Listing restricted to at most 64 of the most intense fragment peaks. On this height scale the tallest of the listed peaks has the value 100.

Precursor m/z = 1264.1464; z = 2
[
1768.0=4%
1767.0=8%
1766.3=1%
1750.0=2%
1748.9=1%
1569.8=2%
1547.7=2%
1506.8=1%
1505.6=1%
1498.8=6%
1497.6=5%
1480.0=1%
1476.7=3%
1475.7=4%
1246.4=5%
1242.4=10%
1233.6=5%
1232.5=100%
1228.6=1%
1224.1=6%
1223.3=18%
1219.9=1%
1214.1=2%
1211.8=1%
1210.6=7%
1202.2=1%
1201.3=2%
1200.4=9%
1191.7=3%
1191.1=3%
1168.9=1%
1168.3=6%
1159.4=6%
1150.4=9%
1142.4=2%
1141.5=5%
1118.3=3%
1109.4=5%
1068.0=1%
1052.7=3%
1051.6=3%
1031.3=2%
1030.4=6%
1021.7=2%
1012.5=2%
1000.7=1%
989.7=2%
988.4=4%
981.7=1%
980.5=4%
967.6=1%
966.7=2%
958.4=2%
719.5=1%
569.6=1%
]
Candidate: unknown

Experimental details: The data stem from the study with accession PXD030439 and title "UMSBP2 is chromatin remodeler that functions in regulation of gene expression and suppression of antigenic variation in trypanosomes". Sample organism: Trypanosoma brucei. Conditions of this sample: material: cell lysate; treatment: affinity pull-down with TbUMSBP2 bait; extract: high-salt eluate, SDS-PAGE gel band, tryptic digest. Digestion was done with trypsin. Instrument and fragmentation method: LTQ Orbitrap, CID. Low-resolution MS/MS; allow 0.5 m/z on fragment masses.